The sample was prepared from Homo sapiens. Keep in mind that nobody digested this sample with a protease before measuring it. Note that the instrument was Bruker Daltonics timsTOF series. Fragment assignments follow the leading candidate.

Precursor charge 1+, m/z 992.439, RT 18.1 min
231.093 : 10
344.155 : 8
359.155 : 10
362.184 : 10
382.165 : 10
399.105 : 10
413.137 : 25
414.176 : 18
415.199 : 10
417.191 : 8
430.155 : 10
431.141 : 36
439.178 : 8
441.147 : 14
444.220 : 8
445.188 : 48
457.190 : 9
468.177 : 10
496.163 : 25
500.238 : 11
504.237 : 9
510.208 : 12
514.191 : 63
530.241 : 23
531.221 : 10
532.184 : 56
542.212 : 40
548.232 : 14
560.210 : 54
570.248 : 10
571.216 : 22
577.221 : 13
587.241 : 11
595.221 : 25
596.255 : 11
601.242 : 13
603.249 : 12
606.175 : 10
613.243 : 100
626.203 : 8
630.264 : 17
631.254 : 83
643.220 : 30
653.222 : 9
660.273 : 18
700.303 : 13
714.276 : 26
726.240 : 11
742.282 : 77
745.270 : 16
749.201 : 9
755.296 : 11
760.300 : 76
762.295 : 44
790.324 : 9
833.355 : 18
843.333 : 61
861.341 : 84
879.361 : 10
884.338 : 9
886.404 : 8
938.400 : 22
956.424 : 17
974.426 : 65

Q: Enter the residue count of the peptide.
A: Peptide length = 9 residues.

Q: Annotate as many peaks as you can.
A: 231.093 [b2], 362.184 [y3], 415.199 [y4-H2O], 417.191 [a4], 431.141 [internal-DDAE], 445.188 [b4], 530.241 [y5-H2O], 542.212 [b5-H2O], 548.232 [y5], 560.210 [b5], 603.249 [a6], 613.243 [b6-H2O], 631.254 [b6], 742.282 [b7-H2O], 760.300 [b7], 833.355 [a8], 843.333 [b8-H2O], 861.341 [b8], 974.426 [parent-H2O]

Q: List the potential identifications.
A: TEVDDAETL, almost certain

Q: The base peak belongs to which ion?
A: m/z 613.243 is b6-H2O: the first 6 residues (TEVDDA), charge 1+ after loss of water.